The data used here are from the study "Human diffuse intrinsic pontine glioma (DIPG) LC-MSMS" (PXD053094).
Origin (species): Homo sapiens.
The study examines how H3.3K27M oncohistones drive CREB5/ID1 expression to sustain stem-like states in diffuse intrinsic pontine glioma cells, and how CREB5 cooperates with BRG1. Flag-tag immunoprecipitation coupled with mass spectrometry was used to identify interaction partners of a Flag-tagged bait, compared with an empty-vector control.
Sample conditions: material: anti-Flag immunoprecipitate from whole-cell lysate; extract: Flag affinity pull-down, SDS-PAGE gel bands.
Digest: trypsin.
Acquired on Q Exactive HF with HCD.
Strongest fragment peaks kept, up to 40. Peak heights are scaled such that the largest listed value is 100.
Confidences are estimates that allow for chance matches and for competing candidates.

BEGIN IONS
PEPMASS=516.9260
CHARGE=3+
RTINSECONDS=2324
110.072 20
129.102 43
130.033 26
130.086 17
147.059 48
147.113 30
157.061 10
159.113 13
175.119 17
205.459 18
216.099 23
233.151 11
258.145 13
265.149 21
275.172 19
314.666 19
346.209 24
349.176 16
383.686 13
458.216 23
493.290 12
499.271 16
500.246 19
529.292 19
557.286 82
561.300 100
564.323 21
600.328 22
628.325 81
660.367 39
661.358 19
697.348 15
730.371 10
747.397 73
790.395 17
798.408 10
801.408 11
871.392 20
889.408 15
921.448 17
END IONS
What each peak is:
129.102  y1-H2O+
130.086  y1-NH3+
147.113  y1+
216.099  internal SQ
258.145  y2-NH3+
275.172  y2+
314.666  b6++
346.209  y3+
458.216  b4+
493.290  b5-CH4SO+
529.292  a5+
557.286  b5+
561.300  y5+
564.323  b6-CH4SO+
600.328  a6+
628.325  b6+
660.367  y6+
730.371  y7-NH3+
747.397  y7+
871.392  b8-H2O+
889.408  b8+
921.448  y8+
ID: M[Oxidation]RPGVAC[Propionamide]SVSQAQK
Conf.: 99%
Elemental formula: C62H109N21O21S2
Theoretical neutral mass: 1547.7548 Da
Bond coverage: 9 of 13
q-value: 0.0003
From protein: Large ribosomal subunit protein uL6 (RPL9, P32969)
Precursor neutral mass: 1547.756 Da
Residues whose order the peaks leave open: M1-G4, S10-Q11